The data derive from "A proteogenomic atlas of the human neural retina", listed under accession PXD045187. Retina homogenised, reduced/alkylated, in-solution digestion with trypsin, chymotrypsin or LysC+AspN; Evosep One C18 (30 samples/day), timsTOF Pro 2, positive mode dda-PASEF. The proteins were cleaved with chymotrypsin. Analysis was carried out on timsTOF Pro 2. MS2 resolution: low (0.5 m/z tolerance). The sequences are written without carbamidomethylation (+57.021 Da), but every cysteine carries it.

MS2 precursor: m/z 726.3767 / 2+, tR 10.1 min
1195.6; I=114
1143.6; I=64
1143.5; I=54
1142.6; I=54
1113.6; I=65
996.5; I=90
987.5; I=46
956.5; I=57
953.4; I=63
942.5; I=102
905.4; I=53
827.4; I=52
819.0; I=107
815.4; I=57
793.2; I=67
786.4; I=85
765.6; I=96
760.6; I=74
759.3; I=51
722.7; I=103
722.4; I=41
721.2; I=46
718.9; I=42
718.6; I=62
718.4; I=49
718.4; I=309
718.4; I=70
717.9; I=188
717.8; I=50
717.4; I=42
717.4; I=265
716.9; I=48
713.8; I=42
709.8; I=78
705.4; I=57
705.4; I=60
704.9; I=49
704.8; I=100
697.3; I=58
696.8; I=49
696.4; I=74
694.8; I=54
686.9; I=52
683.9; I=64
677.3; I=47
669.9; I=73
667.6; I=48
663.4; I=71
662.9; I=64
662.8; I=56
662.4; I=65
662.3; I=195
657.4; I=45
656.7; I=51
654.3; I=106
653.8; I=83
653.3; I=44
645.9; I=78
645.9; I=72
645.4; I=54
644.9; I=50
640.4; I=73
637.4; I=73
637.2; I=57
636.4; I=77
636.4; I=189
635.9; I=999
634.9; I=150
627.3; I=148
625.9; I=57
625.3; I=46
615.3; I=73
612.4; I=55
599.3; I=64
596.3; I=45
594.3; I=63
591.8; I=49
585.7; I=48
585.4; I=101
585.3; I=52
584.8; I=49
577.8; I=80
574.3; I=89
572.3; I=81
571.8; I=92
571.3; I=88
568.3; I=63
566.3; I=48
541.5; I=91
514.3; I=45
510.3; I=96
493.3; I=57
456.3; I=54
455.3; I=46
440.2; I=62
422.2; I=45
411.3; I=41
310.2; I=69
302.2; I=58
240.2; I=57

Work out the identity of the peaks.
510.3 -> y4, 625.3 -> y5, 996.5 -> y8, 1195.6 -> y10, 662.3 -> y11^2+, 456.3 -> b4, 585.4 -> b5, 827.4 -> b7, 942.5 -> b8, 1142.6 -> b10, 571.8 -> b10^2+, 635.9 -> b11^2+, 422.2 -> y3-NH3, 240.2 -> b2-NH3, 568.3 -> b5-NH3, 717.4 -> precursor-H2O^2+

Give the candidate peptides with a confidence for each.
KQAKEIEDAEKY
Confidence in the match: good

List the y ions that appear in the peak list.
y4, y5, y8, y10 and y11.

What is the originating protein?
S-adenosylhomocysteine hydrolase-like protein 1 (AHCYL1, O43865), residues 17 to 28.